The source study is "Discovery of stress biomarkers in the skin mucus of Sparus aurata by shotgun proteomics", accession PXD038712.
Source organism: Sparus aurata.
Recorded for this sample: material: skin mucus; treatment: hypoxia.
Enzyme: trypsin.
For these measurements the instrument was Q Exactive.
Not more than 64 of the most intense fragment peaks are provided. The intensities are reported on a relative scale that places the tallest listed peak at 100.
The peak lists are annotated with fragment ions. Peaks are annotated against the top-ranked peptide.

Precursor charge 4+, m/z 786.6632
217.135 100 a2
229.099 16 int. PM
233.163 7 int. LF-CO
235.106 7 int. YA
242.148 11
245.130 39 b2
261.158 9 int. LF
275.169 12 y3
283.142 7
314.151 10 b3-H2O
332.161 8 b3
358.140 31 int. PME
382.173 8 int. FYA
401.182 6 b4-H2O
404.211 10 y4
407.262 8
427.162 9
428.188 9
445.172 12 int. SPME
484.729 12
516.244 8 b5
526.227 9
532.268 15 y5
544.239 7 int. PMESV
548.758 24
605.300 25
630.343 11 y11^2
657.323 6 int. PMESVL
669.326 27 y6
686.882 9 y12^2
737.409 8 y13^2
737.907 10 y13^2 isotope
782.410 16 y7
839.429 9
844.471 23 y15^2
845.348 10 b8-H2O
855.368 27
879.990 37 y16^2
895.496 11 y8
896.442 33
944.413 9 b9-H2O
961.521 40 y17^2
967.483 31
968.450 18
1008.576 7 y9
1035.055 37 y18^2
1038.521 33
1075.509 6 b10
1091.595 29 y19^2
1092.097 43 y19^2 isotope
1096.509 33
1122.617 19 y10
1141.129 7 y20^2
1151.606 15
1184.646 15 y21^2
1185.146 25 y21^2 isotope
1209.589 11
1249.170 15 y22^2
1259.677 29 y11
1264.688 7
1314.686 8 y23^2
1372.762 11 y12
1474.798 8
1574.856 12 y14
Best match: MLSSPMESVLFYAITTLHNLLLHQEGAK (99%)
PTMs: none | Chemical formula: C142H227N35O41S2 | Calculated monoisotopic mass: 3142.6195 Da | Share of listed intensity explained: 70% | Cleavages seen: 23 of 27 | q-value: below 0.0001 | Taxon: Sparus aurata | Neutral mass: 3142.624 Da | Order not shown by the fragments: M1-L2, S4-P5, G26-K28
Likely co-fragmented peptide: NYHPNTQIQILAAGAETMLFK, charge 3, m/z 787.41; its peaks: y3 407.262, y7 839.429, b7 855.368, y8 896.442, y9 967.483, b8 968.450, y10 1038.521, b9 1096.509, y11 1151.606, b10 1209.589, y12 1264.688